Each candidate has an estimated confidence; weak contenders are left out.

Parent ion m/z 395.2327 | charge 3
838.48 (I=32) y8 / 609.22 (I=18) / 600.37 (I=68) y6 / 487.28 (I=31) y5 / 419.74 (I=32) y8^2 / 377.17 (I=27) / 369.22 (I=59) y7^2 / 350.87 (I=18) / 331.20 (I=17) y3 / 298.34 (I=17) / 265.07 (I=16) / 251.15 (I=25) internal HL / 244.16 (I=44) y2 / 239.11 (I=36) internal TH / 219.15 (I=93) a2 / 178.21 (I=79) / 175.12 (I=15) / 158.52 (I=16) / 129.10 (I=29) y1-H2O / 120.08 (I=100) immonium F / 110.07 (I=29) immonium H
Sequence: VFVTHLGVSPK
ID confidence: 0.99
Next best: -
Modified residues: none
Molecular formula: C56H90N14O14
Monoisotopic mass: 1182.6761 Da
Order taken from the database: V1-V3, G7-V8, P10-K11

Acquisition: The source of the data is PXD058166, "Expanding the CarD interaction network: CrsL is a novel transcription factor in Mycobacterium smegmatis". Taxon: Mycolicibacterium smegmatis. The sample: material: cells; genotype: wild type (untagged); time: stationary phase (24 h); medium: Middlebrook 7H9 with 0.2% glycerol and 0.05% Tween 80; extract: anti-FLAG immunoprecipitation eluate. For digestion, trypsin was used. Note that the data were acquired on Orbitrap Fusion Lumos with HCD fragmentation.